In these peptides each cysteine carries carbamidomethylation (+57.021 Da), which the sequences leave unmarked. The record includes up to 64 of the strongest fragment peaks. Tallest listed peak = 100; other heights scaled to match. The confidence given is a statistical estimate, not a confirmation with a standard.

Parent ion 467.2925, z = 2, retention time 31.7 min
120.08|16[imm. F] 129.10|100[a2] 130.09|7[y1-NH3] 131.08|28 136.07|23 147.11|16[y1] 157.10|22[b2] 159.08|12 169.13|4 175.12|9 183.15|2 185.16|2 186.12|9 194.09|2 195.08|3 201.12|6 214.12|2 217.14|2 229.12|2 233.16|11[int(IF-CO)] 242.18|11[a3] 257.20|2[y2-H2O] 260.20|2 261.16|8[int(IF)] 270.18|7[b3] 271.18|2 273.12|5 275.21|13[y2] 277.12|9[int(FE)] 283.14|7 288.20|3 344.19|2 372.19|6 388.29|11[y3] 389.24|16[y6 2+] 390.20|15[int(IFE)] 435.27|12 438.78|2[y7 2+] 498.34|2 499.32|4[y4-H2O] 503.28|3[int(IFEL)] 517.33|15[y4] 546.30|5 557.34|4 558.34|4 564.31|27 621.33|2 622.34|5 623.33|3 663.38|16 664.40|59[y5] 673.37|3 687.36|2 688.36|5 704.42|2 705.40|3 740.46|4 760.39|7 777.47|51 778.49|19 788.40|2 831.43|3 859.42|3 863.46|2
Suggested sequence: GVIFELKK
Est. probability: 99%
PTMs: none
Calculated monoisotopic mass: 932.5695 Da
Matched intensity: 52%
Bond coverage: 7 of 7
Protein's organism: Caenorhabditis elegans
Observed mass: 932.570 Da
Order taken from the database: none

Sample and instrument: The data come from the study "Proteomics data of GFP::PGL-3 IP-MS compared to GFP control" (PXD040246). In terms of species, the sample is from Caenorhabditis elegans. Conditions of this sample: material: embryos; treatment: heat stress (26 °C); extract: GFP-Trap immunoprecipitation. Enzyme used for proteolysis: trypsin. Measured on Orbitrap Exploris 480 (HCD).